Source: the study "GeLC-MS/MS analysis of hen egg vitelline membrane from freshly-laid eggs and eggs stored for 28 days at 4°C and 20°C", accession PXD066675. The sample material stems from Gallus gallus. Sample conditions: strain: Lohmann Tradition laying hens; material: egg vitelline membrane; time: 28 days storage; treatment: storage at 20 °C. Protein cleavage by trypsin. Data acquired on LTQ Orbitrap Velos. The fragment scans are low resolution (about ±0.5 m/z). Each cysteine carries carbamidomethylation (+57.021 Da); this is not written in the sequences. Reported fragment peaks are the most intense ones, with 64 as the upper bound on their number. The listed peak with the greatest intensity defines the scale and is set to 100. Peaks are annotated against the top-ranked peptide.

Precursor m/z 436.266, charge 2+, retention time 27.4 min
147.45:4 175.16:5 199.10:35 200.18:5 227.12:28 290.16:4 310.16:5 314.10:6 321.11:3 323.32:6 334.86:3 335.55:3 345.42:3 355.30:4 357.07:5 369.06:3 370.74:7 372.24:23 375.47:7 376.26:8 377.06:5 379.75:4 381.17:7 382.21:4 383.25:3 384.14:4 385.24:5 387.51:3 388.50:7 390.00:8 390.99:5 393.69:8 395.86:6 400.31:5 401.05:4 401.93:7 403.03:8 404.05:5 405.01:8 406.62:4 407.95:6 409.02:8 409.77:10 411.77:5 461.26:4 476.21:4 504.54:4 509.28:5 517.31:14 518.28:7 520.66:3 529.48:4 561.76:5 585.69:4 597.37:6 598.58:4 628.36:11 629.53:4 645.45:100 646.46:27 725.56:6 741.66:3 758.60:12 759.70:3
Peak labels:
- y5, 645.45
- a2, 199.10
- b2, 227.12
- y5 iso1, 646.46
- y4, 517.31
- y6, 758.60
- y5-NH3, 628.36
- y4 iso1, 518.28
- b5, 597.37
- b6, 725.56
- y5-NH3 iso1, 629.53
- b3, 355.30
- y6 iso1, 759.70
Proposed sequence: ILQELQK [very strong, 98%]
Molecular formula: C39H70N10O12; Monoisotopic mass: 870.5175 Da; Matched intensity: 48%; Neutral mass: 870.517 Da; Stretches of unproven order: E4-L5